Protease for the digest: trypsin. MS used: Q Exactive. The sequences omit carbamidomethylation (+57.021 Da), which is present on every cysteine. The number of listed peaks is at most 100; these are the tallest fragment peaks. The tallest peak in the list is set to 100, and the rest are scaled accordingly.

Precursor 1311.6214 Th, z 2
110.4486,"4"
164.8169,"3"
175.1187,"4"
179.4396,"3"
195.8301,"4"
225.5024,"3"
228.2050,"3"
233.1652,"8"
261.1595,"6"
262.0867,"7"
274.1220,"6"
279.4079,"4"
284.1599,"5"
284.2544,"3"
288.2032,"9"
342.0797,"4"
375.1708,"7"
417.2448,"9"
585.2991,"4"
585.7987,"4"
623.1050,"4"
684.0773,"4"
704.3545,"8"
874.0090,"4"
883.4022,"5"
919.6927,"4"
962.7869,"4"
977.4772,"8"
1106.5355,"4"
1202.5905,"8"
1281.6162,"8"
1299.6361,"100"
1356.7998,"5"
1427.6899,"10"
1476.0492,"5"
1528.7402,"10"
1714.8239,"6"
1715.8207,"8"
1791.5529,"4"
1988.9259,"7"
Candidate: FITCISGEWTQPPQCIATDELR
Posterior probability: 0.99
Modifications: only the fixed ones | Monoisotopic mass: 2621.2254 Da | Precursor mass error: +1.1 ppm
Fragment matches: y1 at 175.1187, a2 at 233.1652, b2 at 261.1595, TC internal at 262.0867, CI internal at 274.1220, y2 at 288.2032, ITC internal at 375.1708, y3 at 417.2448, y6 at 704.3545, y8 at 977.4772, y10 at 1202.5905, y11-H2O at 1281.6162, y11 at 1299.6361, y12 at 1427.6899, y13 at 1528.7402, y14 at 1714.8239, y14+i at 1715.8207